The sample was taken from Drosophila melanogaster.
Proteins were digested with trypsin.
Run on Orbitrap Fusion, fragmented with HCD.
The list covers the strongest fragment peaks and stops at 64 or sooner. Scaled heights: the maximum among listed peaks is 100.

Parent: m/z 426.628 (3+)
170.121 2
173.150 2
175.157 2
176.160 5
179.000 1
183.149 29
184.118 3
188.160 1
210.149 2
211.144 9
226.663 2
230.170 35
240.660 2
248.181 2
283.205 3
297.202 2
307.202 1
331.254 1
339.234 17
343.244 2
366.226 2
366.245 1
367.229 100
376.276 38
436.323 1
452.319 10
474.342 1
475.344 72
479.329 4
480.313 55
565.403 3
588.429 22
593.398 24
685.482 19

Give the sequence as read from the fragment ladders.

The precursor, m/z 426.628 with charge state 3+, has neutral mass 1276.862 Da.

y-ion series, C-terminus onward, starting at 19.018 (water plus a proton):
y1 376.276: +357.258 = K(+229.16)
y2 475.344: +99.068 = V
y3 588.429: +113.085 = L/I
y4 685.482: +97.053 = P
Beyond the last y ion, up to the whole peptide (MH+): 592.39 = residues left unassigned

The b ions, taken from the N-terminus, build up from a proton (1.007):
b1 367.229: +366.222 = H with the terminal +229.16
b2 480.313: +113.084 = L/I
b3 593.398: +113.085 = L/I

The assignment is [+229.1629]-HILPIVK[+229.1629], and calculation gives its mass as 1276.864 Da. The steps do not tell L from I, so the letters chosen there are not shown by the ladders.

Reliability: 99%
Assigned peaks:
376.28: y1
475.34: y2
588.43: y3
685.48: y4
343.24: y4^2
367.23: b1
184.12: b1^2
480.31: b2
240.66: b2^2
593.40: b3
297.20: b3^2
339.23: a1
452.32: a2
565.40: a3
183.15: int LP-CO
211.14: int LP
230.17: whole tag